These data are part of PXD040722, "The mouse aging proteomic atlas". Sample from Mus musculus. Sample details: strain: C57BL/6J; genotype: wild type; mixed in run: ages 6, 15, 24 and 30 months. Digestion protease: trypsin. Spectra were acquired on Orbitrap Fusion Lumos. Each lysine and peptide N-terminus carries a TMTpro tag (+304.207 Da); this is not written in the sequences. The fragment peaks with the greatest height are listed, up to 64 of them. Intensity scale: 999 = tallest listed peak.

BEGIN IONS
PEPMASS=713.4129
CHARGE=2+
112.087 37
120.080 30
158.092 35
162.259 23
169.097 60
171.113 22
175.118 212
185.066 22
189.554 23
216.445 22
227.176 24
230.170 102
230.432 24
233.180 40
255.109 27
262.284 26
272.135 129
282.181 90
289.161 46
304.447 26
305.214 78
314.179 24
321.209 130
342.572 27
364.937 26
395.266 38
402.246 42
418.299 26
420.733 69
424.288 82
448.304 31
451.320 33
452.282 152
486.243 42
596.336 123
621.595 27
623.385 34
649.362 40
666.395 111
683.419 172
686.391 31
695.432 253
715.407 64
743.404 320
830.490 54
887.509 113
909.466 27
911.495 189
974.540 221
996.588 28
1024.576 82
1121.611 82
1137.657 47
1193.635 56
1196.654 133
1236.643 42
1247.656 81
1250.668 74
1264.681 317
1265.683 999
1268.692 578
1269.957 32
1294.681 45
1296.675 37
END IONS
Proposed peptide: FSGFPALINR, probability 99%
Modifications: only the fixed ones; Calculated mass: 1424.8101 Da; Share of listed intensity explained: 40%; Source protein: Sucrase-isomaltase, intestinal (Mgam, A0A571BF69); Protein's organism: Mus musculus; Precursor neutral mass: 1424.811 Da; Order not shown by the fragments: P5-A6
Peak annotations: 175.118 y(1); 289.161 y(2); 402.246 y(3); 683.419 y(6); 830.490 y(7); 887.509 y(8); 974.540 y(9); 452.282 b(1); 596.336 b(3); 743.404 b(4); 911.495 b(6); 1024.576 b(7); 1137.657 b(8); 158.092 y(1)-NH3; 272.135 y(2)-NH3; 666.395 y(6)-NH3; 424.288 a(1); 715.407 a(4); 996.588 a(7); 282.181 int. PAL; 395.266 int. PALI; 112.087 R-NH3 immonium; 120.080 F immonium; 305.214 tag ion